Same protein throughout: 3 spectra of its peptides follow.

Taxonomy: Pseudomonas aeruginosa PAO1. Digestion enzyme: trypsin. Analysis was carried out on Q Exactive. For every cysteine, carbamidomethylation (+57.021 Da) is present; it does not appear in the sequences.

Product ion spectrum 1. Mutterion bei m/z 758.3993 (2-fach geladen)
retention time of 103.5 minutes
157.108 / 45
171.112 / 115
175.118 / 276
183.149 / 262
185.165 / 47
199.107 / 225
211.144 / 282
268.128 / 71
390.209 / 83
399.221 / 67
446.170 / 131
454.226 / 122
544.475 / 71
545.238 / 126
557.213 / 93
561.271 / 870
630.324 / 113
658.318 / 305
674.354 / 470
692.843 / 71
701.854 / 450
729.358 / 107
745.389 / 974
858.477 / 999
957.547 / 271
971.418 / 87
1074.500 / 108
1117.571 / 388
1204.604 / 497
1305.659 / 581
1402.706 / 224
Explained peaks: 858.477 (y8) | 745.389 (y7) | 561.271 (y5) | 1305.659 (y12) | 1204.604 (y11) | 674.354 (y6) | 701.854 (y13^2) | 1117.571 (y10) | 658.318 (b6) | 211.144 (b2) | 175.118 (y1) | 957.547 (y9) | 183.149 (a2) | 199.107 (internal-PT) | 1402.706 (y13) | 446.170 (internal-PTSC) | 545.238 (internal-PTSCV) | 171.112 (internal-IG) | 630.324 (a6) | 390.209 (y3) | 692.843 (y13-H2O^2) | 399.221 (b4) | 157.108 (y1-H2O)
Ranking:
- IPTSCVLAIGNSQR	0.99

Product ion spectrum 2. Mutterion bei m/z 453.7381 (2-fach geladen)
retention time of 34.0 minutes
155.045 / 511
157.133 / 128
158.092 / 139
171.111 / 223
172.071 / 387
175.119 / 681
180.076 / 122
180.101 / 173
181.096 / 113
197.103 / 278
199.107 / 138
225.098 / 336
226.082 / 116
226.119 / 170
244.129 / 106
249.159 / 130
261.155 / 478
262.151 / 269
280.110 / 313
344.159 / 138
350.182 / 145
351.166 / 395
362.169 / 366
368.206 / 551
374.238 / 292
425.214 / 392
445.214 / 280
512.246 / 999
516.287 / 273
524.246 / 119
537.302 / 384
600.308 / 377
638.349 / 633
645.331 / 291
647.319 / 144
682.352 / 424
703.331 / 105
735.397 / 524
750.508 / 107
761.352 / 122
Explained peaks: 638.349 (y5) | 368.206 (y6^2) | 735.397 (y6) | 155.045 (b2-NH3) | 261.155 (y2) | 172.071 (b2) | 537.302 (y4) | 362.169 (internal-PTY) | 374.238 (y3) | 344.159 (internal-PTY-H2O) | 244.129 (y2-NH3)
Ranking:
- GNPTYLNK	0.99

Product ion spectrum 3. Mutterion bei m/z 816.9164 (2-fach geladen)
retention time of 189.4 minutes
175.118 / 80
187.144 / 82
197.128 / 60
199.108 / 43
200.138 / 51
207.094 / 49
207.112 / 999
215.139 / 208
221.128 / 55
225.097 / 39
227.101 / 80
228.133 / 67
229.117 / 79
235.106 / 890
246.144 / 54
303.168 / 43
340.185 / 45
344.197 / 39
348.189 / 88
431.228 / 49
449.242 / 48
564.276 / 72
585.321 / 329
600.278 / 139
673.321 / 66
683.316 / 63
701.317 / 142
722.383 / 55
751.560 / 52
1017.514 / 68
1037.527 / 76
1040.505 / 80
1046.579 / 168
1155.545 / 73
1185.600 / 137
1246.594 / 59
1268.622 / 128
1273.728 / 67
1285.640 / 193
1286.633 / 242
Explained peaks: 207.112 (a2) | 235.106 (b2) | 585.321 (y5) | 1286.633 (y11 M+1) | 215.139 (internal-IT) | 1285.640 (y11) | 1268.622 (y11-NH3) | 348.189 (b3) | 187.144 (internal-IT-CO) | 227.101 (internal-PE) | 229.117 (y2-NH3) | 1037.527 (y9) | 564.276 (b10-H2O^2) | 228.133 (y2-H2O) | 197.128 (internal-IT-H2O) | 722.383 (y6) | 246.144 (y2) | 431.228 (b4-H2O) | 449.242 (b4) | 340.185 (internal-PEI) | 199.108 (internal-PE-CO) | 225.097 (internal-SH)
Ranking:
- SFITFDLSHPEINL	0.99

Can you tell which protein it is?
Protein kinase domain-containing protein (PA4673.15, C6JW53).

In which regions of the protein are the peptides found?
GNPTYLNK (264-271), IPTSCVLAIGNSQR (317-330), SFITFDLSHPEINL (336-349).

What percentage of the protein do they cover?
Coverage 10% (36/349 residues).